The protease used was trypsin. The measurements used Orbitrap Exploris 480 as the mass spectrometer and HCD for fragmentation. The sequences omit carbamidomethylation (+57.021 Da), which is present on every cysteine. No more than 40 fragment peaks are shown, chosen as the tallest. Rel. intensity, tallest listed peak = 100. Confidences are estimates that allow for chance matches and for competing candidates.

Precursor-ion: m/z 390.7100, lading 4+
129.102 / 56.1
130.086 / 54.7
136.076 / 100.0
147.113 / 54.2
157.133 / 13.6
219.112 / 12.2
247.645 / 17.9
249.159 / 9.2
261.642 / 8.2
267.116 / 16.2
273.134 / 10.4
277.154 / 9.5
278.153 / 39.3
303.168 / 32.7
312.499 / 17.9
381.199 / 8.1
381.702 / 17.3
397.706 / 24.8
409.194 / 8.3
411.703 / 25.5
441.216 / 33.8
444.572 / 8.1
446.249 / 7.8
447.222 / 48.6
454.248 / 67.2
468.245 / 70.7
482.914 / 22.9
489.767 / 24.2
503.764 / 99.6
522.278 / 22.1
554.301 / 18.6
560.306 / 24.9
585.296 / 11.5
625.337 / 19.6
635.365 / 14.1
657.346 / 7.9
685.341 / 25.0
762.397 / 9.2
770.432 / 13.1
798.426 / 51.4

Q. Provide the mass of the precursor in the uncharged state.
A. The m/z less the proton mass (1.00728), all multiplied by 4, is 1558.811 Da.

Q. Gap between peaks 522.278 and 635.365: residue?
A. The two peaks differ by 113.087; this matches leucine or isoleucine (L/I), residue mass 113.084.

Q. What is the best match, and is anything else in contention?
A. IDRHLYHALYMK (prob. 0.99)

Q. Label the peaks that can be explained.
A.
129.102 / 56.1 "y1-H2O"
130.086 / 54.7 "y1-NH3"
136.076 / 100.0 "Imm-Y"
147.113 / 54.2 "y1"
157.133 / 13.6 "none"
219.112 / 12.2 "none"
247.645 / 17.9 "none"
249.159 / 9.2 "LY-CO internal"
261.642 / 8.2 "b4++"
267.116 / 16.2 "none"
273.134 / 10.4 "none"
277.154 / 9.5 "LY internal"
278.153 / 39.3 "y2"
303.168 / 32.7 "none"
312.499 / 17.9 "b7+++"
381.199 / 8.1 "none"
381.702 / 17.3 "y6++"
397.706 / 24.8 "none"
409.194 / 8.3 "DRH internal"
411.703 / 25.5 "none"
441.216 / 33.8 "y3"
444.572 / 8.1 "y10+++"
446.249 / 7.8 "none"
447.222 / 48.6 "none"
454.248 / 67.2 "none"
468.245 / 70.7 "b7++"
482.914 / 22.9 "y11+++"
489.767 / 24.2 "none"
503.764 / 99.6 "b8++"
522.278 / 22.1 "b4"
554.301 / 18.6 "y4"
560.306 / 24.9 "b9++"
585.296 / 11.5 "none"
625.337 / 19.6 "y5"
635.365 / 14.1 "b5"
657.346 / 7.9 "none"
685.341 / 25.0 "none"
762.397 / 9.2 "y6"
770.432 / 13.1 "a6"
798.426 / 51.4 "b6"

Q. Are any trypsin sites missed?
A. It contains 1, located after R3.